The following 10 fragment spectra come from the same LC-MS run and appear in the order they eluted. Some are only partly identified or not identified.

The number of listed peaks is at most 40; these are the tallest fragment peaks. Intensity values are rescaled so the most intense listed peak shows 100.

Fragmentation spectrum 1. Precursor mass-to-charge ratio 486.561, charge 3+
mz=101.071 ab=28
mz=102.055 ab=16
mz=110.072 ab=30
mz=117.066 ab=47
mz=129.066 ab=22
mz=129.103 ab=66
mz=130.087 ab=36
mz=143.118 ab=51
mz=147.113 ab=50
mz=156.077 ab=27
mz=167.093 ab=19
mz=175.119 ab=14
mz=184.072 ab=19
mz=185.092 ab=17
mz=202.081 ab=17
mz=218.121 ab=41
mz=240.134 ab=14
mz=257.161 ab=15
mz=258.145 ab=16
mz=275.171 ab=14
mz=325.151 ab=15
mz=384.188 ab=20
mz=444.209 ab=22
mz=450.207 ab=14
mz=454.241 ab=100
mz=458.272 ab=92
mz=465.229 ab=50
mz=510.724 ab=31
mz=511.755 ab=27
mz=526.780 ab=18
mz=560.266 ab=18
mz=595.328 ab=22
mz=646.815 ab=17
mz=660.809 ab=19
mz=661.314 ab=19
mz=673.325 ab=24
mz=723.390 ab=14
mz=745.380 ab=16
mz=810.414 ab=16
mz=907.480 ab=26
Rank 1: M[+15.9949]EELH[+57.0215]NQEVQK
Chance of being right: 0.30
Could also be: [+57.0215]-M[+15.9949]EELHNQEVQK (confidence 0.05)
The doubt is over which residue is modified.
Assigned peaks for the leading candidate:
mz=101.071 ab=28 assignment=immonium Q
mz=102.055 ab=16 assignment=immonium E
mz=110.072 ab=30 assignment=immonium H
mz=117.066 ab=47 assignment=?
mz=129.066 ab=22 assignment=?
mz=129.103 ab=66 assignment=y1-H2O
mz=130.087 ab=36 assignment=y1-NH3
mz=143.118 ab=51 assignment=?
mz=147.113 ab=50 assignment=y1
mz=156.077 ab=27 assignment=?
mz=167.093 ab=19 assignment=?
mz=175.119 ab=14 assignment=?
mz=184.072 ab=19 assignment=?
mz=185.092 ab=17 assignment=?
mz=202.081 ab=17 assignment=?
mz=218.121 ab=41 assignment=?
mz=240.134 ab=14 assignment=?
mz=257.161 ab=15 assignment=y2-H2O
mz=258.145 ab=16 assignment=y2-NH3
mz=275.171 ab=14 assignment=y2
mz=325.151 ab=15 assignment=?
mz=384.188 ab=20 assignment=?
mz=444.209 ab=22 assignment=?
mz=450.207 ab=14 assignment=?
mz=454.241 ab=100 assignment=?
mz=458.272 ab=92 assignment=?
mz=465.229 ab=50 assignment=prec-CH4SO+++
mz=510.724 ab=31 assignment=?
mz=511.755 ab=27 assignment=?
mz=526.780 ab=18 assignment=y8++
mz=560.266 ab=18 assignment=?
mz=595.328 ab=22 assignment=?
mz=646.815 ab=17 assignment=y10-H2O++
mz=660.809 ab=19 assignment=?
mz=661.314 ab=19 assignment=?
mz=673.325 ab=24 assignment=?
mz=723.390 ab=14 assignment=?
mz=745.380 ab=16 assignment=y6
mz=810.414 ab=16 assignment=?
mz=907.480 ab=26 assignment=?

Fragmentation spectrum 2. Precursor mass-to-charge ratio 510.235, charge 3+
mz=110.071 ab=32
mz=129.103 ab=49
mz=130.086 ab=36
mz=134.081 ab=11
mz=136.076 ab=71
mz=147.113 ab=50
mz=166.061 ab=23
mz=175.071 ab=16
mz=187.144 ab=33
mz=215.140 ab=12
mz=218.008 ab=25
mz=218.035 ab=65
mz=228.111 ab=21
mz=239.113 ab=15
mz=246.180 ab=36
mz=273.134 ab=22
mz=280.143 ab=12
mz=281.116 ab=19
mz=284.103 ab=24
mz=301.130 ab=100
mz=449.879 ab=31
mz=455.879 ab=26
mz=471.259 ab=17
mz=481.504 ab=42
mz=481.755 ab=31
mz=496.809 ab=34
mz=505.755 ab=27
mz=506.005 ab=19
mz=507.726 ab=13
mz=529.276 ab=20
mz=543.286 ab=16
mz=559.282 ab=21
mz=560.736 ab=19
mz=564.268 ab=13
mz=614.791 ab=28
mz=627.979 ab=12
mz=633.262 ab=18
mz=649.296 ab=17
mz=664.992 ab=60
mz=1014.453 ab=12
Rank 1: YHTINGH[+57.0215]NC[+57.0215]EVK
Chance of being right: 0.70
Could also be: n/a
Assigned peaks:
mz=110.071 ab=32 assignment=immonium H
mz=129.103 ab=49 assignment=y1-H2O
mz=130.086 ab=36 assignment=y1-NH3
mz=134.081 ab=11 assignment=?
mz=136.076 ab=71 assignment=immonium Y
mz=147.113 ab=50 assignment=y1
mz=166.061 ab=23 assignment=?
mz=175.071 ab=16 assignment=?
mz=187.144 ab=33 assignment=?
mz=215.140 ab=12 assignment=?
mz=218.008 ab=25 assignment=?
mz=218.035 ab=65 assignment=?
mz=228.111 ab=21 assignment=?
mz=239.113 ab=15 assignment=?
mz=246.180 ab=36 assignment=y2
mz=273.134 ab=22 assignment=a2
mz=280.143 ab=12 assignment=?
mz=281.116 ab=19 assignment=?
mz=284.103 ab=24 assignment=?
mz=301.130 ab=100 assignment=b2
mz=449.879 ab=31 assignment=?
mz=455.879 ab=26 assignment=y11+++
mz=471.259 ab=17 assignment=?
mz=481.504 ab=42 assignment=?
mz=481.755 ab=31 assignment=?
mz=496.809 ab=34 assignment=?
mz=505.755 ab=27 assignment=?
mz=506.005 ab=19 assignment=?
mz=507.726 ab=13 assignment=y8++
mz=529.276 ab=20 assignment=?
mz=543.286 ab=16 assignment=?
mz=559.282 ab=21 assignment=?
mz=560.736 ab=19 assignment=?
mz=564.268 ab=13 assignment=y9++
mz=614.791 ab=28 assignment=y10++
mz=627.979 ab=12 assignment=?
mz=633.262 ab=18 assignment=b10-H2O++
mz=649.296 ab=17 assignment=y5
mz=664.992 ab=60 assignment=?
mz=1014.453 ab=12 assignment=y8

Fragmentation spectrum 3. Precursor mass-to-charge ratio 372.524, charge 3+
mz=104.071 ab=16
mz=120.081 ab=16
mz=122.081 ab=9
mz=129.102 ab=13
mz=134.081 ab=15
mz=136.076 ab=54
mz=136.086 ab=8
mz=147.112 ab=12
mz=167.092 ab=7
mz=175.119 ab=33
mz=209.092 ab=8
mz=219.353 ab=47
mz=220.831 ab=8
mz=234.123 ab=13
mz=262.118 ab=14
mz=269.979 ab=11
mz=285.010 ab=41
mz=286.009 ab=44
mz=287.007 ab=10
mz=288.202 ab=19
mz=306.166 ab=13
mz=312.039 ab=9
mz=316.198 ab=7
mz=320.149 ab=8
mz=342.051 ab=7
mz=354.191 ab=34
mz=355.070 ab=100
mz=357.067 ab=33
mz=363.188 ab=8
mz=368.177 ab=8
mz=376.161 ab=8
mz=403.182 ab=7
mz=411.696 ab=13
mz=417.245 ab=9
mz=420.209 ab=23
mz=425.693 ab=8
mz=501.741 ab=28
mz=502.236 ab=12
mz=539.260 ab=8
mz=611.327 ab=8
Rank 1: LYNNH[+57.0215]EIR
Chance of being right: 0.75
Could also be: n/a
Assigned peaks:
mz=104.071 ab=16 assignment=?
mz=120.081 ab=16 assignment=?
mz=122.081 ab=9 assignment=?
mz=129.102 ab=13 assignment=?
mz=134.081 ab=15 assignment=?
mz=136.076 ab=54 assignment=immonium Y
mz=136.086 ab=8 assignment=?
mz=147.112 ab=12 assignment=?
mz=167.092 ab=7 assignment=?
mz=175.119 ab=33 assignment=y1
mz=209.092 ab=8 assignment=?
mz=219.353 ab=47 assignment=?
mz=220.831 ab=8 assignment=?
mz=234.123 ab=13 assignment=?
mz=262.118 ab=14 assignment=?
mz=269.979 ab=11 assignment=?
mz=285.010 ab=41 assignment=?
mz=286.009 ab=44 assignment=?
mz=287.007 ab=10 assignment=?
mz=288.202 ab=19 assignment=y2
mz=306.166 ab=13 assignment=y4++
mz=312.039 ab=9 assignment=?
mz=316.198 ab=7 assignment=?
mz=320.149 ab=8 assignment=?
mz=342.051 ab=7 assignment=?
mz=354.191 ab=34 assignment=?
mz=355.070 ab=100 assignment=?
mz=357.067 ab=33 assignment=?
mz=363.188 ab=8 assignment=y5++
mz=368.177 ab=8 assignment=?
mz=376.161 ab=8 assignment=?
mz=403.182 ab=7 assignment=?
mz=411.696 ab=13 assignment=y6-NH3++
mz=417.245 ab=9 assignment=y3
mz=420.209 ab=23 assignment=y6++
mz=425.693 ab=8 assignment=?
mz=501.741 ab=28 assignment=y7++
mz=502.236 ab=12 assignment=?
mz=539.260 ab=8 assignment=?
mz=611.327 ab=8 assignment=y4

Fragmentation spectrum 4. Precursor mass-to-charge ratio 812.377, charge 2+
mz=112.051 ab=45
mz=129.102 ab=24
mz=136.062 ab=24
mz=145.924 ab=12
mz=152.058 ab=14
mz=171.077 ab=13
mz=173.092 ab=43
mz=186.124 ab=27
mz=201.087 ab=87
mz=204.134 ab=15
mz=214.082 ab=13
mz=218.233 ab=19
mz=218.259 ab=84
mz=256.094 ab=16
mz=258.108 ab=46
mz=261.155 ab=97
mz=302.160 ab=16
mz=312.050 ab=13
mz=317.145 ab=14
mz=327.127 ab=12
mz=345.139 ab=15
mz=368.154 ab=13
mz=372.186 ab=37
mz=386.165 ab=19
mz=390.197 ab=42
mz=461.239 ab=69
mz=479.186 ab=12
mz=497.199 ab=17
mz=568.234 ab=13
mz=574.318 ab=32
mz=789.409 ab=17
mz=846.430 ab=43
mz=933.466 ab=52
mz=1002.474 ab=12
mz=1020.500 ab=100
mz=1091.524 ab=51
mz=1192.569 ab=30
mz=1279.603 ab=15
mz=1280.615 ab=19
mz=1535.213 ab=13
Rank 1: AEGSSTASSGSQLAE[+57.0215]GK
Chance of being right: 0.65
Could also be: AEGSSTASSGSQLAEGK[+57.0215] (confidence 0.10)
The doubt is over which residue is modified.
Assigned peaks for the leading candidate:
mz=112.051 ab=45 assignment=?
mz=129.102 ab=24 assignment=y1-H2O
mz=136.062 ab=24 assignment=?
mz=145.924 ab=12 assignment=?
mz=152.058 ab=14 assignment=?
mz=171.077 ab=13 assignment=?
mz=173.092 ab=43 assignment=a2
mz=186.124 ab=27 assignment=y2-H2O
mz=201.087 ab=87 assignment=b2
mz=204.134 ab=15 assignment=y2
mz=214.082 ab=13 assignment=?
mz=218.233 ab=19 assignment=?
mz=218.259 ab=84 assignment=?
mz=256.094 ab=16 assignment=?
mz=258.108 ab=46 assignment=b3
mz=261.155 ab=97 assignment=?
mz=302.160 ab=16 assignment=?
mz=312.050 ab=13 assignment=?
mz=317.145 ab=14 assignment=a4
mz=327.127 ab=12 assignment=b4-H2O
mz=345.139 ab=15 assignment=b4
mz=368.154 ab=13 assignment=?
mz=372.186 ab=37 assignment=y3-H2O
mz=386.165 ab=19 assignment=?
mz=390.197 ab=42 assignment=y3
mz=461.239 ab=69 assignment=y4
mz=479.186 ab=12 assignment=?
mz=497.199 ab=17 assignment=?
mz=568.234 ab=13 assignment=?
mz=574.318 ab=32 assignment=y5
mz=789.409 ab=17 assignment=y7
mz=846.430 ab=43 assignment=y8
mz=933.466 ab=52 assignment=y9
mz=1002.474 ab=12 assignment=y10-H2O
mz=1020.500 ab=100 assignment=y10
mz=1091.524 ab=51 assignment=y11
mz=1192.569 ab=30 assignment=y12
mz=1279.603 ab=15 assignment=y13
mz=1280.615 ab=19 assignment=y13 M+1
mz=1535.213 ab=13 assignment=?

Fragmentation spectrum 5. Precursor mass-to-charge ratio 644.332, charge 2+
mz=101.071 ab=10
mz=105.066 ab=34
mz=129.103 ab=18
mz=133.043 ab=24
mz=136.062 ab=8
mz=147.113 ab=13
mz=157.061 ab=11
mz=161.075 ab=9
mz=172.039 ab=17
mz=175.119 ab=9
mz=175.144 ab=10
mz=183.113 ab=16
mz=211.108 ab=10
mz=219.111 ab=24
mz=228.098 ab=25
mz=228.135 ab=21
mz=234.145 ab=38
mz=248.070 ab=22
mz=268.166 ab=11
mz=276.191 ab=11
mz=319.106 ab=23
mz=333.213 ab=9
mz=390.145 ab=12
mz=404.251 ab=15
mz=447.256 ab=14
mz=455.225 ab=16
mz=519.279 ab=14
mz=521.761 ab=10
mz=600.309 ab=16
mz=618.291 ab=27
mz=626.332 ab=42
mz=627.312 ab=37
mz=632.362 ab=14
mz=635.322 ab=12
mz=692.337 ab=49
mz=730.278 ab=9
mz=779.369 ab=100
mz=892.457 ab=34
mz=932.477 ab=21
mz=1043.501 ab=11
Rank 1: LNQD[+57.0215]QLDAVSK
Chance of being right: 0.75
Could also be: n/a
Assigned peaks:
mz=101.071 ab=10 assignment=immonium Q
mz=105.066 ab=34 assignment=?
mz=129.103 ab=18 assignment=y1-H2O
mz=133.043 ab=24 assignment=?
mz=136.062 ab=8 assignment=?
mz=147.113 ab=13 assignment=y1
mz=157.061 ab=11 assignment=?
mz=161.075 ab=9 assignment=?
mz=172.039 ab=17 assignment=?
mz=175.119 ab=9 assignment=?
mz=175.144 ab=10 assignment=?
mz=183.113 ab=16 assignment=?
mz=211.108 ab=10 assignment=b2-NH3
mz=219.111 ab=24 assignment=?
mz=228.098 ab=25 assignment=?
mz=228.135 ab=21 assignment=b2
mz=234.145 ab=38 assignment=y2
mz=248.070 ab=22 assignment=?
mz=268.166 ab=11 assignment=?
mz=276.191 ab=11 assignment=?
mz=319.106 ab=23 assignment=?
mz=333.213 ab=9 assignment=y3
mz=390.145 ab=12 assignment=?
mz=404.251 ab=15 assignment=y4
mz=447.256 ab=14 assignment=?
mz=455.225 ab=16 assignment=?
mz=519.279 ab=14 assignment=y5
mz=521.761 ab=10 assignment=y9-H2O++
mz=600.309 ab=16 assignment=?
mz=618.291 ab=27 assignment=?
mz=626.332 ab=42 assignment=?
mz=627.312 ab=37 assignment=?
mz=632.362 ab=14 assignment=y6
mz=635.322 ab=12 assignment=prec-H2O++
mz=692.337 ab=49 assignment=?
mz=730.278 ab=9 assignment=?
mz=779.369 ab=100 assignment=?
mz=892.457 ab=34 assignment=?
mz=932.477 ab=21 assignment=y8
mz=1043.501 ab=11 assignment=y9-NH3

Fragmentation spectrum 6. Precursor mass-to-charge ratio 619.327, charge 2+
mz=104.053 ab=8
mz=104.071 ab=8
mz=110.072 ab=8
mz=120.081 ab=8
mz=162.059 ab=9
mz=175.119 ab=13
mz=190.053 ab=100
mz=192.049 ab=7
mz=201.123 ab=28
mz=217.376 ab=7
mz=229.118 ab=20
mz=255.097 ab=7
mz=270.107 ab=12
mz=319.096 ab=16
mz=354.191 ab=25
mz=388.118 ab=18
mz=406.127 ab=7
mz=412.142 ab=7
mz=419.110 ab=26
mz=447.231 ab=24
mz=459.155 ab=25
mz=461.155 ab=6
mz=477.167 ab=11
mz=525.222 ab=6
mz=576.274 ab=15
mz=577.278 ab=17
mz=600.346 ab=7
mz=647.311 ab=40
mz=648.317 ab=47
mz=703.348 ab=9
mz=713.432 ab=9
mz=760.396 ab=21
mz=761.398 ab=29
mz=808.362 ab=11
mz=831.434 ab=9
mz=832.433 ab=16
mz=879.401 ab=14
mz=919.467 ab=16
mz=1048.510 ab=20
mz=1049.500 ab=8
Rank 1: GC[+57.0215]H[+57.0215]LLVATPGR
Chance of being right: 0.35
Could also be: n/a
Assigned peaks:
mz=104.053 ab=8 assignment=?
mz=104.071 ab=8 assignment=?
mz=110.072 ab=8 assignment=immonium H
mz=120.081 ab=8 assignment=?
mz=162.059 ab=9 assignment=?
mz=175.119 ab=13 assignment=y1
mz=190.053 ab=100 assignment=?
mz=192.049 ab=7 assignment=?
mz=201.123 ab=28 assignment=?
mz=217.376 ab=7 assignment=?
mz=229.118 ab=20 assignment=?
mz=255.097 ab=7 assignment=?
mz=270.107 ab=12 assignment=?
mz=319.096 ab=16 assignment=?
mz=354.191 ab=25 assignment=?
mz=388.118 ab=18 assignment=?
mz=406.127 ab=7 assignment=?
mz=412.142 ab=7 assignment=b3
mz=419.110 ab=26 assignment=?
mz=447.231 ab=24 assignment=?
mz=459.155 ab=25 assignment=?
mz=461.155 ab=6 assignment=?
mz=477.167 ab=11 assignment=?
mz=525.222 ab=6 assignment=b4
mz=576.274 ab=15 assignment=?
mz=577.278 ab=17 assignment=?
mz=600.346 ab=7 assignment=y6
mz=647.311 ab=40 assignment=?
mz=648.317 ab=47 assignment=?
mz=703.348 ab=9 assignment=?
mz=713.432 ab=9 assignment=y7
mz=760.396 ab=21 assignment=?
mz=761.398 ab=29 assignment=?
mz=808.362 ab=11 assignment=?
mz=831.434 ab=9 assignment=?
mz=832.433 ab=16 assignment=?
mz=879.401 ab=14 assignment=?
mz=919.467 ab=16 assignment=?
mz=1048.510 ab=20 assignment=?
mz=1049.500 ab=8 assignment=?

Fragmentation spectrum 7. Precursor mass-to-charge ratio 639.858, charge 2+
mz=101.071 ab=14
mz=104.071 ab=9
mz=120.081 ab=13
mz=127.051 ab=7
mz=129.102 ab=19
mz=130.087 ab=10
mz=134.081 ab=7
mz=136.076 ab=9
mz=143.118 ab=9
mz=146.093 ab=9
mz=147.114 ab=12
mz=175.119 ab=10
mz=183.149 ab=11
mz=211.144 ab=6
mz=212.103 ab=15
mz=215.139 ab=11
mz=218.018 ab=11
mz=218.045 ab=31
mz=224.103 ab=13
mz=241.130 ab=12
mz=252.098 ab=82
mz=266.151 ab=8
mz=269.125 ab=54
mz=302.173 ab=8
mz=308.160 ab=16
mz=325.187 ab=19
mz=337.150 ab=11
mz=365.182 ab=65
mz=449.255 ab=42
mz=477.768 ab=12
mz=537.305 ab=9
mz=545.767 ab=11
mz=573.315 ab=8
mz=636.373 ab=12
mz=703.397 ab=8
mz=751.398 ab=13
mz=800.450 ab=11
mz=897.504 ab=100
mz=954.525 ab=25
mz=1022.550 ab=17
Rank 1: no reliable match

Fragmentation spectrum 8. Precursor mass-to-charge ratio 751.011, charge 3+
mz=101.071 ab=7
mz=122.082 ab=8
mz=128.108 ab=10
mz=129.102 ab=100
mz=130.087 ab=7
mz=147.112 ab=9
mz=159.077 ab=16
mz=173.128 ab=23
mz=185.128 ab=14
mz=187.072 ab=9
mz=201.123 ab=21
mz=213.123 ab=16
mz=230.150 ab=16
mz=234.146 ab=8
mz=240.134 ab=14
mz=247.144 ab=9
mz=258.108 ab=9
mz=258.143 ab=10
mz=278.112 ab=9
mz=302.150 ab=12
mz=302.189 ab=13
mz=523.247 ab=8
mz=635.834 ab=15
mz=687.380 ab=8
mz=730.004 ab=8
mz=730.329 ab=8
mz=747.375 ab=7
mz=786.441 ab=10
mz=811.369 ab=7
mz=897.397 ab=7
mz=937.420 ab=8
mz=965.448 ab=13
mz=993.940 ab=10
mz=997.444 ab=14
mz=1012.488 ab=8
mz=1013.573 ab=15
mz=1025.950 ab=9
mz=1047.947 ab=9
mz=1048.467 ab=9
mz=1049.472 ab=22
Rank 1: VTGEADVEFATH[+57.0215]EDAVAAM[+15.9949]SK
Chance of being right: 0.20
Could also be: VTGEAD[+57.0215]VEFATHEDAVAAM[+15.9949]SK (confidence 0.10)
The doubt is over which residue is modified.
Assigned peaks for the leading candidate:
mz=101.071 ab=7 assignment=?
mz=122.082 ab=8 assignment=?
mz=128.108 ab=10 assignment=?
mz=129.102 ab=100 assignment=y1-H2O
mz=130.087 ab=7 assignment=y1-NH3
mz=147.112 ab=9 assignment=y1
mz=159.077 ab=16 assignment=?
mz=173.128 ab=23 assignment=a2
mz=185.128 ab=14 assignment=?
mz=187.072 ab=9 assignment=?
mz=201.123 ab=21 assignment=b2
mz=213.123 ab=16 assignment=?
mz=230.150 ab=16 assignment=a3
mz=234.146 ab=8 assignment=y2
mz=240.134 ab=14 assignment=b3-H2O
mz=247.144 ab=9 assignment=?
mz=258.108 ab=9 assignment=internal-GEA
mz=258.143 ab=10 assignment=b3
mz=278.112 ab=9 assignment=?
mz=302.150 ab=12 assignment=?
mz=302.189 ab=13 assignment=?
mz=523.247 ab=8 assignment=y5
mz=635.834 ab=15 assignment=?
mz=687.380 ab=8 assignment=?
mz=730.004 ab=8 assignment=?
mz=730.329 ab=8 assignment=?
mz=747.375 ab=7 assignment=?
mz=786.441 ab=10 assignment=?
mz=811.369 ab=7 assignment=?
mz=897.397 ab=7 assignment=y16++
mz=937.420 ab=8 assignment=y9
mz=965.448 ab=13 assignment=?
mz=993.940 ab=10 assignment=?
mz=997.444 ab=14 assignment=y18++
mz=1012.488 ab=8 assignment=?
mz=1013.573 ab=15 assignment=?
mz=1025.950 ab=9 assignment=y19++
mz=1047.947 ab=9 assignment=?
mz=1048.467 ab=9 assignment=?
mz=1049.472 ab=22 assignment=?

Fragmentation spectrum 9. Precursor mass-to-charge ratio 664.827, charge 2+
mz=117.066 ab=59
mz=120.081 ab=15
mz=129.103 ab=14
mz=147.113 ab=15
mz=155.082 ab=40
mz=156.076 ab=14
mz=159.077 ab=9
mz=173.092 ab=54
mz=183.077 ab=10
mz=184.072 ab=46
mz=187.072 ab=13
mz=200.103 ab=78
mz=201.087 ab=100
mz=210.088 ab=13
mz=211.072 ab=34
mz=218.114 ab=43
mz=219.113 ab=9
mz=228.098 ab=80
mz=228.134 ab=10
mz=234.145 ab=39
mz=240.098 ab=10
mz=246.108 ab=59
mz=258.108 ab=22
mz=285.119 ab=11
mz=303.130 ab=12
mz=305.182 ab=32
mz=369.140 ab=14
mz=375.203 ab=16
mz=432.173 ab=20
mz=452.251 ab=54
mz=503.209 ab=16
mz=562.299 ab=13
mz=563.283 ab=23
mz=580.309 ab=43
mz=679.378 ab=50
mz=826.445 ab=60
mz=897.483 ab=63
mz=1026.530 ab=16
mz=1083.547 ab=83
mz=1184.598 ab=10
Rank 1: [+57.0215]-STGEAFVQFASK
Chance of being right: 0.90
Could also be: n/a
Molecular formula: C59H89N15O20
Intensity explained: 82%
Assigned peaks:
mz=117.066 ab=59 assignment=a1
mz=120.081 ab=15 assignment=immonium F
mz=129.103 ab=14 assignment=y1-H2O
mz=147.113 ab=15 assignment=y1
mz=155.082 ab=40 assignment=?
mz=156.076 ab=14 assignment=?
mz=159.077 ab=9 assignment=internal-TG
mz=173.092 ab=54 assignment=internal-EA-CO
mz=183.077 ab=10 assignment=internal-EA-H2O
mz=184.072 ab=46 assignment=?
mz=187.072 ab=13 assignment=internal-GE
mz=200.103 ab=78 assignment=?
mz=201.087 ab=100 assignment=internal-EA
mz=210.088 ab=13 assignment=?
mz=211.072 ab=34 assignment=?
mz=218.114 ab=43 assignment=a2
mz=219.113 ab=9 assignment=internal-AF
mz=228.098 ab=80 assignment=b2-H2O
mz=228.134 ab=10 assignment=internal-VQ
mz=234.145 ab=39 assignment=y2
mz=240.098 ab=10 assignment=internal-GEA-H2O
mz=246.108 ab=59 assignment=b2
mz=258.108 ab=22 assignment=internal-GEA
mz=285.119 ab=11 assignment=b3-H2O
mz=303.130 ab=12 assignment=b3
mz=305.182 ab=32 assignment=y3
mz=369.140 ab=14 assignment=?
mz=375.203 ab=16 assignment=internal-FVQ
mz=432.173 ab=20 assignment=b4
mz=452.251 ab=54 assignment=y4
mz=503.209 ab=16 assignment=b5
mz=562.299 ab=13 assignment=y5-H2O
mz=563.283 ab=23 assignment=y5-NH3
mz=580.309 ab=43 assignment=y5
mz=679.378 ab=50 assignment=y6
mz=826.445 ab=60 assignment=y7
mz=897.483 ab=63 assignment=y8
mz=1026.530 ab=16 assignment=y9
mz=1083.547 ab=83 assignment=y10
mz=1184.598 ab=10 assignment=y11

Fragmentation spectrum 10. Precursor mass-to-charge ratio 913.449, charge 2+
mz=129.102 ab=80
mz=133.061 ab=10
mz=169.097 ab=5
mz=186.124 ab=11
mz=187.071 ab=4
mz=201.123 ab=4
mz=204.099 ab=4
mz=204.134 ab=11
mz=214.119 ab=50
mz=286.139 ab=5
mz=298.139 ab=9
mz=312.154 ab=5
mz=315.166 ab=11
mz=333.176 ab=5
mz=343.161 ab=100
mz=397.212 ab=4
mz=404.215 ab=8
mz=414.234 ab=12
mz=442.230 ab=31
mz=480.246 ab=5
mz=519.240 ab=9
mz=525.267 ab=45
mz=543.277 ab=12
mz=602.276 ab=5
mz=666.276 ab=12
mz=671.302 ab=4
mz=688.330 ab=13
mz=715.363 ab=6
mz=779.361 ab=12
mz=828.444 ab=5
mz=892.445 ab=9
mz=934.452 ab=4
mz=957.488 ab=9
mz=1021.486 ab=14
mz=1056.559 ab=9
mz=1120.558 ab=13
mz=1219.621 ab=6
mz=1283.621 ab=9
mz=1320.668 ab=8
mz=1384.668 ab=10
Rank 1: [+57.0215]-VGEVTYVELLM[+15.9949]DAEGK
Chance of being right: 0.75
Could also be: n/a
Assigned peaks:
mz=129.102 ab=80 assignment=a1
mz=133.061 ab=10 assignment=?
mz=169.097 ab=5 assignment=?
mz=186.124 ab=11 assignment=a2
mz=187.071 ab=4 assignment=internal-GE
mz=201.123 ab=4 assignment=internal-VT
mz=204.099 ab=4 assignment=?
mz=204.134 ab=11 assignment=y2
mz=214.119 ab=50 assignment=b2
mz=286.139 ab=5 assignment=internal-GEV
mz=298.139 ab=9 assignment=?
mz=312.154 ab=5 assignment=?
mz=315.166 ab=11 assignment=a3
mz=333.176 ab=5 assignment=y3
mz=343.161 ab=100 assignment=b3
mz=397.212 ab=4 assignment=?
mz=404.215 ab=8 assignment=y4
mz=414.234 ab=12 assignment=a4
mz=442.230 ab=31 assignment=b4
mz=480.246 ab=5 assignment=?
mz=519.240 ab=9 assignment=y5
mz=525.267 ab=45 assignment=b5-H2O
mz=543.277 ab=12 assignment=b5
mz=602.276 ab=5 assignment=y6-CH4SO
mz=666.276 ab=12 assignment=y6
mz=671.302 ab=4 assignment=?
mz=688.330 ab=13 assignment=b6-H2O
mz=715.363 ab=6 assignment=y7-CH4SO
mz=779.361 ab=12 assignment=y7
mz=828.444 ab=5 assignment=y8-CH4SO
mz=892.445 ab=9 assignment=y8
mz=934.452 ab=4 assignment=b8
mz=957.488 ab=9 assignment=y9-CH4SO
mz=1021.486 ab=14 assignment=y9
mz=1056.559 ab=9 assignment=y10-CH4SO
mz=1120.558 ab=13 assignment=y10
mz=1219.621 ab=6 assignment=y11-CH4SO
mz=1283.621 ab=9 assignment=y11
mz=1320.668 ab=8 assignment=y12-CH4SO
mz=1384.668 ab=10 assignment=y12

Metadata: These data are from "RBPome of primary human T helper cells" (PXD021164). Species sampled: Homo sapiens. The study maps RNA-binding proteins (the RBPome) of primary T helper cells by UV crosslinking followed by oligo-dT RNA interactome capture and orthogonal organic phase separation. This human RNA interactome capture subset compares UV-crosslinked with non-crosslinked CD4+ T cell blasts cultured under TH0 conditions from separate donors, plus one induced regulatory T cell sample. Sample details: material: induced regulatory CD4+ T cells; treatment: UV crosslinking; extract: oligo-dT RNA interactome capture eluate, RNase treated. Proteolysis was carried out with trypsin. Instrument: Q Exactive HF; fragmentation: HCD.